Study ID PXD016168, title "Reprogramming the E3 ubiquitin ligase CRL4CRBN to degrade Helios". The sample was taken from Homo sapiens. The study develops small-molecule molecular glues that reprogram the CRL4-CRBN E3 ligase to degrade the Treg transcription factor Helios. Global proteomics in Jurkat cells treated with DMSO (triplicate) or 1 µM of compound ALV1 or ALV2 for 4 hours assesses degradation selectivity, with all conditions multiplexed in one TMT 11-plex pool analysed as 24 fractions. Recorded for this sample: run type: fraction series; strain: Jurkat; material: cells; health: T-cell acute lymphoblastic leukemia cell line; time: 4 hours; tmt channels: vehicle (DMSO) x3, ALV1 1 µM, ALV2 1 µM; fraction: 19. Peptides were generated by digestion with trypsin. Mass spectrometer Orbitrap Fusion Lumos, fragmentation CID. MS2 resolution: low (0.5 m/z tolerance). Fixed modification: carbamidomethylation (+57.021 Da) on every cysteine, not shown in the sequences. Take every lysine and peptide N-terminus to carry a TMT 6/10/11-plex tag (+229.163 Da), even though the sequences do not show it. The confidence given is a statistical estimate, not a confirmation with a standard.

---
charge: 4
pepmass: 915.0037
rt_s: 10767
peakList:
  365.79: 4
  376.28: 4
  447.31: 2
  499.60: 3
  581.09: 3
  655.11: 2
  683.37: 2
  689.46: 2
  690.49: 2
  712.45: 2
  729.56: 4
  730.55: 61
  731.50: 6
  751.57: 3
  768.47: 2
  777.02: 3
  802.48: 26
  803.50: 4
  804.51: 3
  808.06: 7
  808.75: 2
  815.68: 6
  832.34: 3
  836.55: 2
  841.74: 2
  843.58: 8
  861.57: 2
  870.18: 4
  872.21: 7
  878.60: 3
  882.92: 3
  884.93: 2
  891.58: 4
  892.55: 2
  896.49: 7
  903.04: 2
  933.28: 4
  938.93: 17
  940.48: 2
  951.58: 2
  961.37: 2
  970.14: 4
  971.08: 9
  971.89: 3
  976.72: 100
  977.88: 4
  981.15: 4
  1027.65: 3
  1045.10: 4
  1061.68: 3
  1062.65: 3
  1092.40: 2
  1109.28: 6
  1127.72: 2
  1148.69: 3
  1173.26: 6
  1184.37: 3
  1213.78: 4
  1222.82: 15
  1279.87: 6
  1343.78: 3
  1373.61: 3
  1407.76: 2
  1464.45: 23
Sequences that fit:
1. LLQIAGISPHGNALGASMQQQVNQQIPQEK (99%)
Theoretical neutral mass: 3655.9874 Da
Intensity explained: 60%
Backbone bonds with an ion: 10 of 29
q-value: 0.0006
Protein: ATP-dependent clpX-like chaperone, mitochondrial (CLPX, O76031)
Position in protein: 240-269
Taxon: Homo sapiens
Order not fixed by the main ion series: L1-A5, G6-M18, P27-E29
Identified fragments:
m/z 376.28: y1
m/z 730.55: y4
m/z 843.58: y5
m/z 1213.78: y8
m/z 768.47: b5
m/z 981.15: b18++
m/z 1109.28: b20++
m/z 1173.26: b21++
m/z 1222.82: b22++
m/z 1279.87: b23++
m/z 1343.78: b24++
m/z 1464.45: b26++
m/z 976.72: b26+++
m/z 712.45: y4-H2O
m/z 938.93: b7 or y24-H2O+++
m/z 731.50: y4 M+1